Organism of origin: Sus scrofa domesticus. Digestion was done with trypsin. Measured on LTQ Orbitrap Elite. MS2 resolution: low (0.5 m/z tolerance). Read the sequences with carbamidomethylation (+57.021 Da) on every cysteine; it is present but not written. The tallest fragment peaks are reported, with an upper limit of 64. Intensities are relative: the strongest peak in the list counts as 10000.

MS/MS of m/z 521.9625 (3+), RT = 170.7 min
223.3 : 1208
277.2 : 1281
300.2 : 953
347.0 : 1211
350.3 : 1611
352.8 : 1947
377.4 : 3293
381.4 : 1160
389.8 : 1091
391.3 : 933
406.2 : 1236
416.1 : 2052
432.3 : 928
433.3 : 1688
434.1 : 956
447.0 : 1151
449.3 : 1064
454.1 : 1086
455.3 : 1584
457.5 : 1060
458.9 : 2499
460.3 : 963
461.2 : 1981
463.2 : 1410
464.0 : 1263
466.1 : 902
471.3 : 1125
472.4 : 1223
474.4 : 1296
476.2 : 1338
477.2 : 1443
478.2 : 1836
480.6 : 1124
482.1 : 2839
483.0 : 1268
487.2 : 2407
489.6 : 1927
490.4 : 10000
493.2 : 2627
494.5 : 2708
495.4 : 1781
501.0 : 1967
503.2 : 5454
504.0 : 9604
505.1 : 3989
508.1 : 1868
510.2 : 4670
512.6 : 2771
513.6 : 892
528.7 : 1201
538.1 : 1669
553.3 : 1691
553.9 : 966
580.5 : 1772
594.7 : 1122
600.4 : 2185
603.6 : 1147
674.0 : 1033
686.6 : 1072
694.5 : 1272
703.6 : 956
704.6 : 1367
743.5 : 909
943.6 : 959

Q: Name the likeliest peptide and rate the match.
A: GTDLNVFITILTTR
ID confidence: firm, 99%
Alternatives: none in contention

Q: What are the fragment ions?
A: 377.4 = y3+; 472.4 = y4-H2O+ or b9-H2O++; 490.4 = y4+; 538.1 = b10++; 594.7 = b11++; 600.4 = b6+; 603.6 = y5+; 703.6 = y12++; 704.6 = y6+

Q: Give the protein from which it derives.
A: Annexin A1 (ANXA1, P19619), residues 215 to 228 (shared; other genes: 5).